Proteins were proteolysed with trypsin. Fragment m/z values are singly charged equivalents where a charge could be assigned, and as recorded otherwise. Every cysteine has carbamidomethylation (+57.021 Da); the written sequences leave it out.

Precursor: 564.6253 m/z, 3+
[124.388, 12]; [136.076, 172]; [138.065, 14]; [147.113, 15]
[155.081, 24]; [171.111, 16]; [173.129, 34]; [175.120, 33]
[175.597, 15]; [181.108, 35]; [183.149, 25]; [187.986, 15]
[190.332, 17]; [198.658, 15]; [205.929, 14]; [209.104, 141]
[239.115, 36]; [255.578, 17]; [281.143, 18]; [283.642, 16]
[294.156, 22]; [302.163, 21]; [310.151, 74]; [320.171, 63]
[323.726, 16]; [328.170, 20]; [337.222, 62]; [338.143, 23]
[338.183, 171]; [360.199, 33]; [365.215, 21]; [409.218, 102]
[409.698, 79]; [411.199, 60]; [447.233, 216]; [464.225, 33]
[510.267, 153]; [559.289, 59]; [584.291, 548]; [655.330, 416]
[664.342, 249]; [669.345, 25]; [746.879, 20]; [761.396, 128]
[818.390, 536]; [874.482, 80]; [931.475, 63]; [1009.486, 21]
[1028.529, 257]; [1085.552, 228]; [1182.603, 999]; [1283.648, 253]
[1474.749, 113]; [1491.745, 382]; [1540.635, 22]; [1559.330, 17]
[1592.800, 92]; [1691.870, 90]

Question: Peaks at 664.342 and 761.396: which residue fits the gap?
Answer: The gap equals 97.054 and corresponds to proline (P), which has a residue mass of 97.053.

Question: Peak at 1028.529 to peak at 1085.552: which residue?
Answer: Peak-to-peak difference 57.023; matches glycine (G), residue mass 57.021.

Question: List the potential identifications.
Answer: VTHATPGPIYAHSANR (confidence 99%)

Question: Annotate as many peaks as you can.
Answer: y1 = 175.120, y3 = 360.199, y4 = 447.233, y5 = 584.291, y6 = 655.330, y6^2+ = 328.170, y7 = 818.390, y7^2+ = 409.698, y8 = 931.475, y9 = 1028.529, y10 = 1085.552, y11 = 1182.603, y12 = 1283.648, y14 = 1491.745, y15 = 1592.800, b3 = 338.183, b4 = 409.218, b5 = 510.267, b7 = 664.342, b8 = 761.396, b9 = 874.482, y5-H2O^2+ = 283.642, b3-H2O = 320.171, a2 = 173.129, p = 1691.870, int(PG) = 155.081, int(HA-CO) = 181.108, int(HA) = 209.104, int(TH) = 239.115, int(THA) = 310.151, int(THAT) = 411.199, Y immonium = 136.076

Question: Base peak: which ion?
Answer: Peak at m/z 1182.603, assigned y11: the last 11 residues (PGPIYAHSANR), charge 1+.